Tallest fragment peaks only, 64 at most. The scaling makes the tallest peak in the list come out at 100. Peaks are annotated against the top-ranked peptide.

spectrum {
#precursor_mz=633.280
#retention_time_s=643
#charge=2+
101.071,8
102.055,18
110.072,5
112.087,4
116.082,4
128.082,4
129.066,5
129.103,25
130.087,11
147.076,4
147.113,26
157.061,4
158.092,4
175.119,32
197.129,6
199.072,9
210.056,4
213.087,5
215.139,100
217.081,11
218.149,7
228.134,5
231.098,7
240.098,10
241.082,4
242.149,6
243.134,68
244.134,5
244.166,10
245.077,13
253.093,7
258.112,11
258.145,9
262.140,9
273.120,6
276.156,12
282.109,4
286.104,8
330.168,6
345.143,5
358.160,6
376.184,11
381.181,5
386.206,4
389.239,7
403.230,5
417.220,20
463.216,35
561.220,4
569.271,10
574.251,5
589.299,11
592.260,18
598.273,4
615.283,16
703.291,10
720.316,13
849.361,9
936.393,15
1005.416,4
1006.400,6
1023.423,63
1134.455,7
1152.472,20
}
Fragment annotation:
| m/z | ion |
|---|---|
| 147.11 | y1 +K |
| 262.14 | y2 +D |
| 376.18 | y3 +N |
| 463.22 | y4 +S |
| 592.26 | y5 +E |
| 720.32 | y6 +Q |
| 849.36 | y7 +E |
| 936.39 | y8 +S |
| 1023.42 | y9 +S |
| 1152.47 | y10 +E |
| 243.13 | b2 +IE |
| 330.17 | b3 +S |
| 129.10 | y1-H2O |
| 130.09 | y1-NH3 |
| 574.25 | y5-H2O |
| 703.29 | y6-NH3 |
| 1005.42 | y9-H2O |
| 1006.40 | y9-NH3 |
| 1134.46 | y10-H2O |
| 215.14 | a2 |
| 199.07 | int. ES-H2O |
| 217.08 | int. ES |
| 345.14 | int. SEQ |
| 101.07 | imm(Q) |
| 102.06 | imm(E) |
Sequence: IESSEQESNDK (0.99)
Calculated monoisotopic mass: 1264.5419 Da | Explained intensity: 63% | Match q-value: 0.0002 | From protein: Rho-associated protein kinase let-502 (let-502, P92199) | Neutral mass: 1264.545 Da | Order not fixed by the main ion series: none

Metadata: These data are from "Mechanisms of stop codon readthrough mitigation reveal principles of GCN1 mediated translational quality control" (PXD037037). Species in the dataset: Caenorhabditis elegans and Homo sapiens. Proteins were subjected to digestion with trypsin. Tandem mass spectra were obtained on Q Exactive HF by means of HCD fragmentation.